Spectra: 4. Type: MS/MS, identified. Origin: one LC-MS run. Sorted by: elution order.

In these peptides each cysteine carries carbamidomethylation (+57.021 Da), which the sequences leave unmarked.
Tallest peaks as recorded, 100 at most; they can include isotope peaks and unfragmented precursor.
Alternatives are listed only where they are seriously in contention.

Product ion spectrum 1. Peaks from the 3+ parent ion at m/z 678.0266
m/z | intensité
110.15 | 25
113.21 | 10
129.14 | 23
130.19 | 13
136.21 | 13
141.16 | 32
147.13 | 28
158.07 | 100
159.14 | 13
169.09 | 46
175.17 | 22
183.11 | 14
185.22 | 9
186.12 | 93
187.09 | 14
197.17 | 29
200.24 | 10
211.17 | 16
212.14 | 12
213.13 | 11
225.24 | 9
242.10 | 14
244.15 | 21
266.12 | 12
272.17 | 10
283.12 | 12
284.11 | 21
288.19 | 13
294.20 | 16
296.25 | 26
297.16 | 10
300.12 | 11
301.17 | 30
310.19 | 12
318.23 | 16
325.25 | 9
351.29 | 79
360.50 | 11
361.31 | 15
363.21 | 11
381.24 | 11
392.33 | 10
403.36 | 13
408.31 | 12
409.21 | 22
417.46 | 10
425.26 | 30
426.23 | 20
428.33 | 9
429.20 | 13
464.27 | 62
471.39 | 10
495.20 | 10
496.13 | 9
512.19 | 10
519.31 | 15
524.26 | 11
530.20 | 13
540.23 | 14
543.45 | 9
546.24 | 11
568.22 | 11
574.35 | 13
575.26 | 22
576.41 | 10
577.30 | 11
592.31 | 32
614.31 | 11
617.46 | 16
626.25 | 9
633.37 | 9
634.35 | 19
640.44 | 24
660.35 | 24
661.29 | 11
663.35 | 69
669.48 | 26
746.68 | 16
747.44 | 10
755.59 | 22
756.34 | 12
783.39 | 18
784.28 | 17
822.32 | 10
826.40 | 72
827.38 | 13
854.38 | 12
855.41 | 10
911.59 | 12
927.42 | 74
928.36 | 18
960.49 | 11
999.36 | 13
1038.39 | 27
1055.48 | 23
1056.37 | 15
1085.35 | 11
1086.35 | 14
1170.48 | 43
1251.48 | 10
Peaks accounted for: 175.17: y1 +R, 288.19: y2 +I, 425.26: y3 +H, 540.23: y4 +D, 669.48: y5 +E, 783.39: y6 +N, 854.38: y7 +A, 543.45: y10^2 +SGS, 755.59: y14^2, 211.17: b2 +IP, 310.19: b3 +V, 409.21: b4 +V, 417.46: b8^2, 183.11: a2, 110.15: Imm-H
Proposed peptide: IPVVIHSSLSGSANEDHIR at M+1
Estimated probability: 95%
Runners-up: none close

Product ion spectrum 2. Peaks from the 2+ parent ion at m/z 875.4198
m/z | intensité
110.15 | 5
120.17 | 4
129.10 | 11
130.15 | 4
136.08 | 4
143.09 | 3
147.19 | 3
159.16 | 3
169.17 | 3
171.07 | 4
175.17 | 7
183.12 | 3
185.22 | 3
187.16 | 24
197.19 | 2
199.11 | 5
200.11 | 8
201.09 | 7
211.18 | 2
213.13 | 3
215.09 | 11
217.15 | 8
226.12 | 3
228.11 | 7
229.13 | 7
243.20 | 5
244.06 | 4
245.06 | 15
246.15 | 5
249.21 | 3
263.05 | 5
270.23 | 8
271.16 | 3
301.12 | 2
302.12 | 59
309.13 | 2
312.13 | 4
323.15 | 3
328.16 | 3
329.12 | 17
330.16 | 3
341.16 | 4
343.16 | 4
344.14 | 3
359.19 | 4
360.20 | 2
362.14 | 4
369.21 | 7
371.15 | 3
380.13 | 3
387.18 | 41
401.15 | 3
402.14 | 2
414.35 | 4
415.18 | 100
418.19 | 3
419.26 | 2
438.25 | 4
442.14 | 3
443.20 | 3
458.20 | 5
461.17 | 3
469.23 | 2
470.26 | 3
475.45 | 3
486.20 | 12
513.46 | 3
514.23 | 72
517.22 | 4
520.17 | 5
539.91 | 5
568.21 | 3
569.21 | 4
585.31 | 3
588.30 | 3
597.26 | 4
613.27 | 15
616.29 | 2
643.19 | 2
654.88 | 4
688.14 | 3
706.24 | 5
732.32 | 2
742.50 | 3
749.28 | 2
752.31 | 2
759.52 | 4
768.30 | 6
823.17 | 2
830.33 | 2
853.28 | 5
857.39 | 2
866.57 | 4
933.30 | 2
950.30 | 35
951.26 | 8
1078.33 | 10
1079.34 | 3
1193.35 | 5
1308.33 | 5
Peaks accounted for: 175.17: y1 +R, 520.17: y4 +CNA, 706.24: y5 +W, 853.28: y6 +F, 950.30: y7 +P, 1078.33: y8 +K, 215.09: b2 +TI, 329.12: b3 +N, 442.14: b4 +L, 228.11: y2-H2O, 343.16: y3-NH3, 933.30: y7-NH3, 197.19: b2-H2O, 312.13: b3-NH3, 187.16: a2, 301.12: a3, 120.17: Imm-F, 159.16: Imm-W, 951.26: y7+i, 1079.34: y8+i
Proposed peptide: TINLN(+0.98)DKPFWCNAR
Estimated probability: 98%
Runners-up: none close

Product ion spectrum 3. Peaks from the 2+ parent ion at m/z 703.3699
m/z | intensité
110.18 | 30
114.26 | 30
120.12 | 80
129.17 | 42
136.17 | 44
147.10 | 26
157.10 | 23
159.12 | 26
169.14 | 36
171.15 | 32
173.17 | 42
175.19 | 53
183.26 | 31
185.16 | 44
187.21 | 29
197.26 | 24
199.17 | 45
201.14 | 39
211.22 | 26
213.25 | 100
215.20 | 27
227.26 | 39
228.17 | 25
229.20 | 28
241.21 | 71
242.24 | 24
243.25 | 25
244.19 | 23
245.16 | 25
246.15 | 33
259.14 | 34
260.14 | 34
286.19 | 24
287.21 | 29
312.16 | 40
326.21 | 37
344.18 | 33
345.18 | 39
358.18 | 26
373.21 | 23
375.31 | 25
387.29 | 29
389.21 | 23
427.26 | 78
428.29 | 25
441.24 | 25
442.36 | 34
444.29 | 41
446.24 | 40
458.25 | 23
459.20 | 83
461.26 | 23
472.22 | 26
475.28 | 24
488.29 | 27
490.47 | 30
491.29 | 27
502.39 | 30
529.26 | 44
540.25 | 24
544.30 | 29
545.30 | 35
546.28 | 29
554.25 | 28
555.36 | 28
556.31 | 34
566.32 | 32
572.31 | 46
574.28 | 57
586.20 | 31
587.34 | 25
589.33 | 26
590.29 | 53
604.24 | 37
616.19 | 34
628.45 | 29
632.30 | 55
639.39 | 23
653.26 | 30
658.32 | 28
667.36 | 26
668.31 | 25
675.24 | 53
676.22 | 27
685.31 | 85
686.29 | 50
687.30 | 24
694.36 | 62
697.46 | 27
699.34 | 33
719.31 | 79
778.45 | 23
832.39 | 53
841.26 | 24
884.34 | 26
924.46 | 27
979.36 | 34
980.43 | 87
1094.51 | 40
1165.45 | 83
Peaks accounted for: 175.19: y1 +R, 389.21: y3 +VD, 446.24: y4 +G, 545.30: y5 +V, 632.30: y6 +S, 719.31: y7 +S, 832.39: y8 +L, 979.36: y9 +F, 490.47: y9^2, 1094.51: y10 +D, 1165.45: y11 +A, 241.21: b2 +(+42.01)-VV, 312.16: b3 +A, 427.26: b4 +D, 574.28: b5 +F, 157.10: y1-H2O, 556.31: b5-H2O, 114.26: a1, 213.25: a2, 694.36: parent-H2O^2, 120.12: Imm-F, 428.29: b4+i
Proposed peptide: (+42.01)-VVADFLSSVGVDR
Estimated probability: 85%
Runners-up: none close

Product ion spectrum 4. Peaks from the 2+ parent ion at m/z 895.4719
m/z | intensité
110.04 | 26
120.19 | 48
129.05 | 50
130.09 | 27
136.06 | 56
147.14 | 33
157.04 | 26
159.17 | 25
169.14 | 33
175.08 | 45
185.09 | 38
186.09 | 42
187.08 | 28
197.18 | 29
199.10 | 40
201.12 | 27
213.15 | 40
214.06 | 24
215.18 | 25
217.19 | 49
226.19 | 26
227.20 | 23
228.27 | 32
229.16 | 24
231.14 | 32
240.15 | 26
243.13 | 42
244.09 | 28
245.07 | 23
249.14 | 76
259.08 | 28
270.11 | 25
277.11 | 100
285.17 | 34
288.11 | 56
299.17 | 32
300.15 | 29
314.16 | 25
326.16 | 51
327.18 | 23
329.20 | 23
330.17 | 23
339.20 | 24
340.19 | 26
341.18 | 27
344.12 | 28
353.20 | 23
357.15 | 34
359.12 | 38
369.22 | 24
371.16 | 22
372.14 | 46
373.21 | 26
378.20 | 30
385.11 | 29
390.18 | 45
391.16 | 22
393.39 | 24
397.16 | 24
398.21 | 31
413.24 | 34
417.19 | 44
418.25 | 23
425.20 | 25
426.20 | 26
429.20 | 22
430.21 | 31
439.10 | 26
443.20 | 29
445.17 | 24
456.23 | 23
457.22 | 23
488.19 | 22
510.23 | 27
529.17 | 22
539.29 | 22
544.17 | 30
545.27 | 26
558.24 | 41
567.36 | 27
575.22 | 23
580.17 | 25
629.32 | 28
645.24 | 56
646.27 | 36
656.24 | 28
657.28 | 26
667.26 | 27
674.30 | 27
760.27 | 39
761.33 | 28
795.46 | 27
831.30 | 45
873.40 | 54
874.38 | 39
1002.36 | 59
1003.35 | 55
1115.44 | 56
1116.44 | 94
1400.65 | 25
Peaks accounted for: 175.08: y1 +R, 288.11: y2 +I, 417.19: y3 +E, 645.24: y5 +LD, 760.27: y6 +D, 873.40: y7 +I, 1002.36: y8 +E, 1115.44: y9 +L, 277.11: b2 +EF, 390.18: b3 +I, 575.22: b5 +AN, 674.30: b6 +V, 157.04: y1-H2O, 270.11: y2-H2O, 259.08: b2-H2O, 372.14: b3-H2O, 443.20: b4-H2O, 656.24: b6-H2O, 249.14: a2, 558.24: b5-NH3 or y9^2, 120.19: Imm-F
Proposed peptide: EFIANVLEIDLDEIR at M+1
Estimated probability: 99%
Runners-up: none close

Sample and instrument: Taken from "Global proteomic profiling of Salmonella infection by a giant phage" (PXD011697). Sample organism: Salmonella phage SPN3US. Sample details: material: cells; medium: M9CA medium with glucose. The protease used was trypsin. What were the spectra measured on? Orbitrap Fusion Lumos. MS2 resolution: low (0.5 m/z tolerance).